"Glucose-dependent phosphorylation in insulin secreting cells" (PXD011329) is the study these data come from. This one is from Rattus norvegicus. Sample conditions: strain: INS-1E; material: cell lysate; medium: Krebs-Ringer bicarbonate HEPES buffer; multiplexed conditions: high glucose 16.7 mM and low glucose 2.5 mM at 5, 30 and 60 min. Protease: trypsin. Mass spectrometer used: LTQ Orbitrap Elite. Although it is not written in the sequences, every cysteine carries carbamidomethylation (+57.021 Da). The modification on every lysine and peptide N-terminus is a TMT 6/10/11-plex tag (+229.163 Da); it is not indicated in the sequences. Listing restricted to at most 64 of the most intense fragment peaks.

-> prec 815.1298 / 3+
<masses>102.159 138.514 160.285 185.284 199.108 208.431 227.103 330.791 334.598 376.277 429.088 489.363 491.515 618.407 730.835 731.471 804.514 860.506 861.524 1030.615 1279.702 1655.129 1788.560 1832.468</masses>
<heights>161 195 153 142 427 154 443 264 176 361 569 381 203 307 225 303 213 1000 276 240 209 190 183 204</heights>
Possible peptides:
1. QLFLEPEVLDPESVELK (prob. 90%)
Calculated monoisotopic mass: 2442.3663 Da | Intensity explained: 53% | Protein: Flap endonuclease 1 (Fen1, Q5XIP6) | Residues: 281-297 | Precursor neutral mass: 2442.368 Da
Annotated peaks: {"860.51": "b(5)", "227.10": "internal EP", "199.11": "internal EP-CO", "489.36": "y(2)", "376.28": "y(1)", "618.41": "y(3)", "731.47": "b(4)", "1030.62": "y(7)", "804.51": "y(5)"}